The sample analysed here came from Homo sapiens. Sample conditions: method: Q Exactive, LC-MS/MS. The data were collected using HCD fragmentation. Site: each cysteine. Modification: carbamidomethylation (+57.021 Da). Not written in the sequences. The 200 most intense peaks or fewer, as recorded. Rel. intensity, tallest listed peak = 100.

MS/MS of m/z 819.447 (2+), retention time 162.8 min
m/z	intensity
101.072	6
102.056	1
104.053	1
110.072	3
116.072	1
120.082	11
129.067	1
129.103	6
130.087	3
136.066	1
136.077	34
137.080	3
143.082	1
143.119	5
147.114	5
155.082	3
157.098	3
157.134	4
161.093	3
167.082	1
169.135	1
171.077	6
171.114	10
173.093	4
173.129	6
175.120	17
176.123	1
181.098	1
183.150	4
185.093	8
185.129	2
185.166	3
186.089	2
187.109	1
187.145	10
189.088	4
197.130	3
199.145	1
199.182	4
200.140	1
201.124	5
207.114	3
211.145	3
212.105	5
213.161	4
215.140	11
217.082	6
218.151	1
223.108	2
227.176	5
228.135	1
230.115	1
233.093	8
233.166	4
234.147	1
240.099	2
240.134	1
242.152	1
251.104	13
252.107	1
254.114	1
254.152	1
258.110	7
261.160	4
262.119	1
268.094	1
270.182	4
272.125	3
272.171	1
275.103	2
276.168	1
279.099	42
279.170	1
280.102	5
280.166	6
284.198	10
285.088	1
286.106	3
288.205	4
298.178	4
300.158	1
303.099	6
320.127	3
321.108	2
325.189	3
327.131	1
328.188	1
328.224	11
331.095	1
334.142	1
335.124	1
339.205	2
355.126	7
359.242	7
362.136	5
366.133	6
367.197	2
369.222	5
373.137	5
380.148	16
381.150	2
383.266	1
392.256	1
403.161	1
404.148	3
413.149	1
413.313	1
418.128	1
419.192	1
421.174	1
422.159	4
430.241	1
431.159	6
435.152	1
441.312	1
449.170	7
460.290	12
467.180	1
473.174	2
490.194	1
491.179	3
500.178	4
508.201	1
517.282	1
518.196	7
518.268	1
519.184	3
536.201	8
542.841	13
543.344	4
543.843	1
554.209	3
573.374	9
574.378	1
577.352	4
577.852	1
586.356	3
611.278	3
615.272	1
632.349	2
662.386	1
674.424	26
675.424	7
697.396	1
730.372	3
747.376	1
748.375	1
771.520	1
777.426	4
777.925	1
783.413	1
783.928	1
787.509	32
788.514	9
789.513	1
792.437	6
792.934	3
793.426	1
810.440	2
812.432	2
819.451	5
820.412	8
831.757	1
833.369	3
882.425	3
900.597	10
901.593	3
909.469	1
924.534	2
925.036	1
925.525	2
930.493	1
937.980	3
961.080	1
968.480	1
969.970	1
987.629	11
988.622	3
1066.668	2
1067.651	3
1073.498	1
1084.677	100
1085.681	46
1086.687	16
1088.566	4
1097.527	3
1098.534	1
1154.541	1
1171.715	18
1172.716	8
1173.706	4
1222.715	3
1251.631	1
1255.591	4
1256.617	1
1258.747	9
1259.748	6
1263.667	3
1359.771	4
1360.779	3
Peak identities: 136.077 imm(Y) | 137.080 imm(Y) isotope | 155.082 int(TA-H2O) | 157.098 int(SP-CO) | 157.134 int(AI-CO) | 161.093 int(TS-CO) | 167.082 int(SP-H2O) | 171.077 int(TS-H2O) | 173.093 int(TA) | 173.129 int(SI-CO) | 175.120 y(1) | 176.123 y(1) isotope | 185.093 int(SP) | 185.129 int(AI) | 187.145 int(LT-CO) | 189.088 int(TS) | 197.130 int(LT-H2O) | 199.182 int(IL-CO) | 201.124 int(SI) | 215.140 int(LT) | 217.082 int(DT) | 227.176 int(IL) | 251.104 a(2) | 252.107 a(2) isotope | 254.114 int(SSP-H2O) | 272.125 int(SSP) | 279.099 b(2) | 280.102 b(2) isotope | 280.166 int(PSI-H2O) | 288.205 y(2) | 298.178 int(PSI) | 328.224 int(ILT) | 359.242 y(3) | 362.136 b(3)-H2O | 380.148 b(3) | 381.150 b(3) isotope | 441.312 int(ILTL) | 449.170 b(4)-H2O | 460.290 y(4) | 467.180 b(4) | 536.201 b(5)-H2O | 542.841 y(10)^2+ | 543.344 y(10)^2+ isotope | 543.843 y(10)^2+ 2nd isotope | 554.209 b(5) | 573.374 y(5) | 574.378 y(5) isotope | 577.352 y(11)-H2O^2+ | 577.852 y(11)-H2O^2+ isotope | 586.356 y(11)^2+ | 674.424 y(6) | 675.424 y(6) isotope | 787.509 y(7) | 788.514 y(7) isotope | 789.513 y(7) 2nd isotope | 810.440 precursor-H2O^2+ | 819.451 precursor^2+ | 833.369 b(8)-H2O | 900.597 y(8) | 901.593 y(8) isotope | 987.629 y(9) | 1066.668 y(10)-H2O | 1067.651 y(10)-NH3 | 1084.677 y(10) | 1085.681 y(10) isotope | 1086.687 y(10) 2nd isotope | 1171.715 y(11) | 1172.716 y(11) isotope | 1258.747 y(12) | 1259.748 y(12) isotope
Top hit: YDTSSPSILTLTAIR, confident
PTMs: none; Formula: C72H120N18O25; Matched intensity: 65%; Bond coverage: 13 of 14; Measured neutral mass: 1636.879 Da